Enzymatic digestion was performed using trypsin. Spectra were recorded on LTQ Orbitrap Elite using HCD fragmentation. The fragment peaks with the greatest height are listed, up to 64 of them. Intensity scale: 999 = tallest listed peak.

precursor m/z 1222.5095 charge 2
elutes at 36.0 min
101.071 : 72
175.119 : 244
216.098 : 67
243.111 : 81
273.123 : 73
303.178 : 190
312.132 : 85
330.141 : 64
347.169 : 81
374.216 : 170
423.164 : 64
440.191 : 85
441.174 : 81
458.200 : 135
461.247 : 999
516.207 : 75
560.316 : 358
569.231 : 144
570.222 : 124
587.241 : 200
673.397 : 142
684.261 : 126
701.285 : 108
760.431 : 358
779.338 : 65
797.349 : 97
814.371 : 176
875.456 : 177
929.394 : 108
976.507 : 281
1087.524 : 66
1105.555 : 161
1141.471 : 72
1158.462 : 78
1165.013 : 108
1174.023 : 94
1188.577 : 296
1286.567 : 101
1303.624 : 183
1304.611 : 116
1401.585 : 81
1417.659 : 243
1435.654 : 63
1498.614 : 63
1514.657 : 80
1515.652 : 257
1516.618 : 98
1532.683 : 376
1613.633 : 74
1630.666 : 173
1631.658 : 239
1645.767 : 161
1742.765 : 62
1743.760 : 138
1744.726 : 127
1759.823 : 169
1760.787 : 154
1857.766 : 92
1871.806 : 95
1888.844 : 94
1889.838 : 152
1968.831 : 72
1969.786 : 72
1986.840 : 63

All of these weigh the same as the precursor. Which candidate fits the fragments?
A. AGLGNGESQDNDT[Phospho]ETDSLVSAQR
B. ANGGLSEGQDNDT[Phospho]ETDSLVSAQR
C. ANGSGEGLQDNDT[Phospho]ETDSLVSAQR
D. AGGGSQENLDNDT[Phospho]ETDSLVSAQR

Option: D; peptide: AGGGSQENLDNDT[Phospho]ETDSLVSAQR.

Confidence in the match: 0.99
What each peak is: 101.071 -> a2; 175.119 -> y1; 216.098 -> SQ internal; 243.111 -> b4; 303.178 -> y2; 312.132 -> b5-H2O; 330.141 -> b5; 374.216 -> y3; 440.191 -> b6-H2O; 441.174 -> b6-NH3; 458.200 -> b6; 461.247 -> y4; 560.316 -> y5; 569.231 -> b7-H2O; 570.222 -> b7-NH3; 587.241 -> b7; 673.397 -> y6; 684.261 -> b8-NH3; 701.285 -> b8; 760.431 -> y7; 797.349 -> b9-NH3; 814.371 -> b9; 875.456 -> y8; 929.394 -> b10; 976.507 -> y9; 1087.524 -> y10-H2O; 1105.555 -> y10; 1158.462 -> b12; 1188.577 -> y11-H3PO4; 1286.567 -> y11; 1303.624 -> y12-H3PO4; 1401.585 -> y12; 1417.659 -> y13-H3PO4; 1498.614 -> y13-NH3; 1515.652 -> y13; 1532.683 -> y14-H3PO4; 1613.633 -> y14-NH3; 1630.666 -> y14; 1631.658 -> y14 iso1; 1645.767 -> y15-H3PO4; 1743.760 -> y15; 1759.823 -> y16-H3PO4; 1857.766 -> y16; 1888.844 -> y17-H3PO4; 1889.838 -> y17-H3PO4 iso1; 1968.831 -> y17-H2O; 1969.786 -> y17-NH3; 1986.840 -> y17